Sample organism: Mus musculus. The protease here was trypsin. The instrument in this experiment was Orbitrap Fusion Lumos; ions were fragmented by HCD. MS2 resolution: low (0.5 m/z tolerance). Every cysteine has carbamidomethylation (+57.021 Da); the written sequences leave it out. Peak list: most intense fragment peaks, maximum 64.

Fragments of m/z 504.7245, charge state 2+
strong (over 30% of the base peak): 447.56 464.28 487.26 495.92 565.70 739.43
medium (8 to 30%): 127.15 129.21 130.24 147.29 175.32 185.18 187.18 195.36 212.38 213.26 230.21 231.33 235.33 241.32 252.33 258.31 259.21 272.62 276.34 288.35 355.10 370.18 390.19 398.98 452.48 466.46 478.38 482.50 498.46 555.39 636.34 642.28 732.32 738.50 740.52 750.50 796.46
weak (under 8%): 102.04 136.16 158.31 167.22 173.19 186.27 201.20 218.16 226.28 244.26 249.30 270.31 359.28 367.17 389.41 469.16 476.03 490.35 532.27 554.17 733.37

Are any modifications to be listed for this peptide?
No, there is none to report.

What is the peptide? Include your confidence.
EENATGMTR
Estimated confidence: almost certain

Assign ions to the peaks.
mz,ion
495.92,parent-H2O²⁺
565.70,y5
464.28,y4
355.10,b3-H2O
750.50,y7
636.34,y6
241.32,b2-H2O
231.33,a2
175.32,y1
259.21,b2
276.34,y2
258.31,y2-H2O
389.41,y3-H2O
158.31,y1-NH3
102.04,a1

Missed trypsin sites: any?
The peptide contains none.